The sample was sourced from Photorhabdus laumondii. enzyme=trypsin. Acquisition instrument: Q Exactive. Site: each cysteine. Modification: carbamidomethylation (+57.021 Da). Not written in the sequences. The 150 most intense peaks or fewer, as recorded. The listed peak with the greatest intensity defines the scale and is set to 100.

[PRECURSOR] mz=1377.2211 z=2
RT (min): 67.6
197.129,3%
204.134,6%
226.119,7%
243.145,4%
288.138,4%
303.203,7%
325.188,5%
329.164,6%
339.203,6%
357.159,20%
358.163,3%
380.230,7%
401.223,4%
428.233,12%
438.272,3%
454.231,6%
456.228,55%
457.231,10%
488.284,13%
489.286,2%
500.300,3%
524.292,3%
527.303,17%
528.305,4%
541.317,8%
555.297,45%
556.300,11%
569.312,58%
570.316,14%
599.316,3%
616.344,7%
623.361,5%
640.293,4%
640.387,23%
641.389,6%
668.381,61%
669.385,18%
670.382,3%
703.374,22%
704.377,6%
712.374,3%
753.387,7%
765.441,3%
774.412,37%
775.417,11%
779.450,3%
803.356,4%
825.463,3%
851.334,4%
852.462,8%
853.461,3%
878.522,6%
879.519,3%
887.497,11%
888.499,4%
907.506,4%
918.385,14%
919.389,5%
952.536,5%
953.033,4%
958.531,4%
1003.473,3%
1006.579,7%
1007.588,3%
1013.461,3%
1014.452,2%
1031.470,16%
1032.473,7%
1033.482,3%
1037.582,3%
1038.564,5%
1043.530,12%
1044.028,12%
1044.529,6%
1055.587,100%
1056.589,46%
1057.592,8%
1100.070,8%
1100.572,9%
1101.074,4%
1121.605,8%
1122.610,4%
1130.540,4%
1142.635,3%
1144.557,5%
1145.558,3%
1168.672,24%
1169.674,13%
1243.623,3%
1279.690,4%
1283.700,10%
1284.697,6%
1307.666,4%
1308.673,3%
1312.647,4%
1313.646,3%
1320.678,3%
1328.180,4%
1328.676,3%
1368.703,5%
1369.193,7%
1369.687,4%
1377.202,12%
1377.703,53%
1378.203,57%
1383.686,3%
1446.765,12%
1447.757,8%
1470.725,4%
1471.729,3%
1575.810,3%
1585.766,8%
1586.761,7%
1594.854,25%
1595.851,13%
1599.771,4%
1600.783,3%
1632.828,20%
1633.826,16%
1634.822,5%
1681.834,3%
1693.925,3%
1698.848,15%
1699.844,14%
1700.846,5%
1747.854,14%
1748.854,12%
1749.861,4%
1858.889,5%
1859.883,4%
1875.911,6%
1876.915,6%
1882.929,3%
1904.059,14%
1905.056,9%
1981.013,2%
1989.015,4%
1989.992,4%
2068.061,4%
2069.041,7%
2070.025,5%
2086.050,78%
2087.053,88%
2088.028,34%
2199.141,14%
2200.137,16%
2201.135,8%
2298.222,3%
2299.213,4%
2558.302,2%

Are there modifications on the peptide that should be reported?
Yes, specifically deamidation on N11.

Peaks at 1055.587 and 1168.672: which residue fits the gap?
Spacing 113.085 -> leucine or isoleucine (L/I), residue mass 113.084.

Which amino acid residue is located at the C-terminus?
Lysine [K].

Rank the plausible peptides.
VPAGMVLPLQN(deam)GEYDIPAIASQGQVGK (prob. 99%)

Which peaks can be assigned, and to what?
197.129: b2, 204.134: y2, 226.119: int PAG, 288.138: int GMV, 303.203: y3, 325.188: b4, 339.203: int PLQ, 357.159: int PAGM, 358.163: int PAGM M+1, 401.223: int GMVL, 428.233: a5, 454.231: int PLQN(deam), 456.228: b5, 457.231: b5 M+1, 488.284: y5, 489.286: y5 M+1, 527.303: a6, 528.305: a6 M+1, 555.297: b6, 556.300: b6 M+1, 569.312: int PAGMVL, 570.316: int PAGMVL M+1, 599.316: y6-NH3, 616.344: y6, 640.293: int PLQN(deam)GE, 640.387: a7, 641.389: a7 M+1, 668.381: b7, 669.385: b7 M+1, 670.382: b7 M+2, 703.374: y7, 704.377: y7 M+1, 765.441: b8, 774.412: y8, 775.417: y8 M+1, 878.522: b9, 879.519: b9 M+1, 887.497: y9, 888.499: y9 M+1, 958.531: y10, 1006.579: b10, 1007.588: b10 M+1, 1037.582: y11-H2O, 1038.564: y11-NH3, 1043.530: y20^2, 1044.028: y20^2 M+1, 1044.529: y20^2 M+2, 1055.587: y11, 1056.589: y11 M+1, 1057.592: y11 M+2, 1100.070: y21^2, 1100.572: y21^2 M+1, 1101.074: y21^2 M+2, 1121.605: b11, 1122.610: b11 M+1, 1168.672: y12, 1169.674: y12 M+1, 1279.690: a13, 1283.700: y13, 1284.697: y13 M+1, 1307.666: b13, 1308.673: b13 M+1, 1368.703: prec-NH3^2, 1369.193: prec-NH3^2 M+1, 1369.687: prec-NH3^2 M+2, 1377.202: prec^2, 1446.765: y14, 1447.757: y14 M+1, 1470.725: b14, 1471.729: b14 M+1, 1575.810: y15, 1585.766: b15, 1586.761: b15 M+1, 1632.828: y16, 1633.826: y16 M+1, 1634.822: y16 M+2, 1698.848: b16, 1699.844: b16 M+1, 1700.846: b16 M+2, 1747.854: y17, 1748.854: y17 M+1, 1749.861: y17 M+2, 1858.889: y18-NH3, 1859.883: y18-NH3 M+1, 1875.911: y18, 1876.915: y18 M+1, 2069.041: y20-NH3, 2070.025: y20-NH3 M+1, 2086.050: y20, 2087.053: y20 M+1, 2088.028: y20 M+2, 2199.141: y21, 2200.137: y21 M+1, 2201.135: y21 M+2, 2298.222: y22, 2299.213: y22 M+1

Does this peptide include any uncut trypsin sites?
No.

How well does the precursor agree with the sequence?
Theoretical m/z = 1377.2126, thus error = +6.2 ppm.